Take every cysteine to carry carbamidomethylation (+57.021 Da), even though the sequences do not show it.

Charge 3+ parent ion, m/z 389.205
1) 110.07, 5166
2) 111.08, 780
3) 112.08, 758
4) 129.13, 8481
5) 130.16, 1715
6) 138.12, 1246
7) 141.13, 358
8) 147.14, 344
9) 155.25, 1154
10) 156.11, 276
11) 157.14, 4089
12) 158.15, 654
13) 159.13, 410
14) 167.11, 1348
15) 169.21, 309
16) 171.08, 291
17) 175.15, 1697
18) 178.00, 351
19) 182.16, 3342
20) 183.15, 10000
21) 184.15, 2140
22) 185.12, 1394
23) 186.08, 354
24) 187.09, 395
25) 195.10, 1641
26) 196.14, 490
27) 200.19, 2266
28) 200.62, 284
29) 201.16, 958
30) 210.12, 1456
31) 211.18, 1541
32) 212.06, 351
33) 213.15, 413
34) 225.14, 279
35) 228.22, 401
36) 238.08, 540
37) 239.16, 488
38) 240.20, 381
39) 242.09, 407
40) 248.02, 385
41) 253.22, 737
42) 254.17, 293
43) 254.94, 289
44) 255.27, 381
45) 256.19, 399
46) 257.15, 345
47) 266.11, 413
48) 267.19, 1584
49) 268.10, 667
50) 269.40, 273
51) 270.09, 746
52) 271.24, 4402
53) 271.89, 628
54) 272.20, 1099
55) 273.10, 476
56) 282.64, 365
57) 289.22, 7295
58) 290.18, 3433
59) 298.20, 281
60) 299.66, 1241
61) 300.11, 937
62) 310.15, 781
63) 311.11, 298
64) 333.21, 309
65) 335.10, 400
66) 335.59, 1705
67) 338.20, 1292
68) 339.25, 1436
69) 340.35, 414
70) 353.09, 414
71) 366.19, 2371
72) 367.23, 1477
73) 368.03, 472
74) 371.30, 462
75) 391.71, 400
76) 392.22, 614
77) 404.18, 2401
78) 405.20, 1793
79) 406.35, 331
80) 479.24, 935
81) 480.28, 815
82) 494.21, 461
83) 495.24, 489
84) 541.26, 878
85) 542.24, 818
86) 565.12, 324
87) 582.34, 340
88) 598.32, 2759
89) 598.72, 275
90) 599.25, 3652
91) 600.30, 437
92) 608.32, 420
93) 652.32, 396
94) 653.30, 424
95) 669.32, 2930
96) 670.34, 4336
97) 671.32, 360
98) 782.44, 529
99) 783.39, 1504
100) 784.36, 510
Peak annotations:
110.07 → imm H
157.14 → y1-H2O
175.15 → y1
200.19 → a2
210.12 → b2-H2O
211.18 → b2-NH3
228.22 → b2
267.19 → b3-H2O
271.24 → y4^2 or y2-H2O
289.22 → y2
299.66 → y5^2
366.19 → b4-H2O
391.71 → y7^2
404.18 → y3
541.26 → y4
598.32 → y5
669.32 → y6
782.44 → y7
Top candidate: QVGVLAGHDNR 99%
Elemental formula: C48H80N18O16
Explained intensity: 34%
Cleavages seen: 8 of 10
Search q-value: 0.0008
Protein match: Guanine nucleotide-binding protein subunit beta (AB1Y20_002127, A0AB34J882)
Protein positions: 300-310
Residues whose order the peaks leave open: Q1-V2, G3-V4

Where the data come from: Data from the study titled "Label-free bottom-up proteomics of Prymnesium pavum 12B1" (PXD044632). Biological source: Prymnesium parvum. Conditions of this sample: strain: 12B1; material: lyophilized cell pellet; extract: tryptic peptides (urea/SDS lysate). The protease used was trypsin. Fragmentation: HCD; instrument: Orbitrap Fusion. Expect fragment mass errors of up to 0.5 m/z.